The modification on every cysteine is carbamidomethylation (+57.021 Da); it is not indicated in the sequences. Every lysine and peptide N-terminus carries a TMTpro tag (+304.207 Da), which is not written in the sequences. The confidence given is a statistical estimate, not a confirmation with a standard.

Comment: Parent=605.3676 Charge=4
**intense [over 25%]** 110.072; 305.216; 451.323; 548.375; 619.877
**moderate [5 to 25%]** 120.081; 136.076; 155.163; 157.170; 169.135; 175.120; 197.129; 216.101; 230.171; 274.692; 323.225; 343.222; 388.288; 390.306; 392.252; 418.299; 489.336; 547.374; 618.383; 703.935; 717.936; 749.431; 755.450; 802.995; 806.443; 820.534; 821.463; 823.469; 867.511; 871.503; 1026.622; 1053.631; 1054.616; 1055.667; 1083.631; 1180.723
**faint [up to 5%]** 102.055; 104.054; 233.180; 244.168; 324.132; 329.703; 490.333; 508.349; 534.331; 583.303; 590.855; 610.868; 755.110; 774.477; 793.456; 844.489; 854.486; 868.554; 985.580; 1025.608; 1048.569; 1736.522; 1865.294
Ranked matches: {"IAEMGKPVLGEHPK": "99%"}
Theoretical neutral mass: 2417.4286 Da
Error: +5.2 ppm
Matched intensity: 70%
Cleavages seen: 13 of 13
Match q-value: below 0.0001
Protein's organism: Mus musculus
Observed mass: 2417.441 Da
Ion assignments:
102.06 → E immonium
104.05 → M immonium
110.07 → H immonium
169.14 → int PV-CO
197.13 → int PV
274.69 → y2++
305.22 → intact tag
324.13 → int GEH
343.22 → y3++
390.31 → a1
418.30 → b1
451.32 → y1
489.34 → b2
490.33 → int GK
548.38 → y2
590.86 → y8++
610.87 → b6-H2O++
618.38 → b3
619.88 → b6++
717.94 → b8++
749.43 → b4
774.48 → b9++
803.00 → b10++
806.44 → b5
867.51 → b11++
871.50 → y5
1083.63 → y7
1180.72 → y8

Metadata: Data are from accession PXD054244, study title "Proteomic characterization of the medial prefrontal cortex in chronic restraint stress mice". Organism(s): Mus musculus. Experimental condition: material: medial prefrontal cortex. Peptides were produced with trypsin as the protease. Acquired on Orbitrap Fusion Lumos.